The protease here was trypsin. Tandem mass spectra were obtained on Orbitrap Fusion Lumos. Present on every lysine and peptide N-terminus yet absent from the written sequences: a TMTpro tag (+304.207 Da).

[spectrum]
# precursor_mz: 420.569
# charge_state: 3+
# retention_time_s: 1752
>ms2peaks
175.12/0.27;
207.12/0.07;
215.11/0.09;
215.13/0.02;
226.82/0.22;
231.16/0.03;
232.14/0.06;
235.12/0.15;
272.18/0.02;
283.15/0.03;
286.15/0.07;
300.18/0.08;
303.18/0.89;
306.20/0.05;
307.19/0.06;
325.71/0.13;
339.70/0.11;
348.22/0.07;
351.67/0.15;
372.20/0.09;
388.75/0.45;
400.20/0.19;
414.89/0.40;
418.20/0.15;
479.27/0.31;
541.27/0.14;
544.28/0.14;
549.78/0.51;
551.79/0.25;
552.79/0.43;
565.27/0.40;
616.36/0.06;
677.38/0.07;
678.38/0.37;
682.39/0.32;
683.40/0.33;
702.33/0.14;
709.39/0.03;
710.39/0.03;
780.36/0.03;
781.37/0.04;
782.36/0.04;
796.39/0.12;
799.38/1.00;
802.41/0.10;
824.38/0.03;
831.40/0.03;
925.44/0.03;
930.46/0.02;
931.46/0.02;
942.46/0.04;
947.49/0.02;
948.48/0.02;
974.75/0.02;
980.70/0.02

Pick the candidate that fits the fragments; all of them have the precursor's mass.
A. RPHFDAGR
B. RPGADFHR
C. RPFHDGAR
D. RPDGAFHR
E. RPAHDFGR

Option A: RPHFDAGR. b and y ion matches: 12 for A, 6 for B, 9 for C, 6 for D and 7 for E.

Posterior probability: 0.99
Identified fragments:
* 799.38 = y7
* 303.18 = y3
* 414.89 = prec-NH3+++
* 565.27 = y5
* 479.27 = b5++
* 175.12 = y1
* 400.20 = y7++
* 418.20 = y4
* 351.67 = y6++
* 235.12 = internal PH
* 702.33 = y6
* 339.70 = b3-NH3++
* 215.11 = y2-NH3
* 207.12 = internal PH-CO
* 286.15 = y3-NH3
* 348.22 = b3++
* 232.14 = y2
* 782.36 = y7-NH3
* 781.37 = y7-H2O
* 231.16 = b1++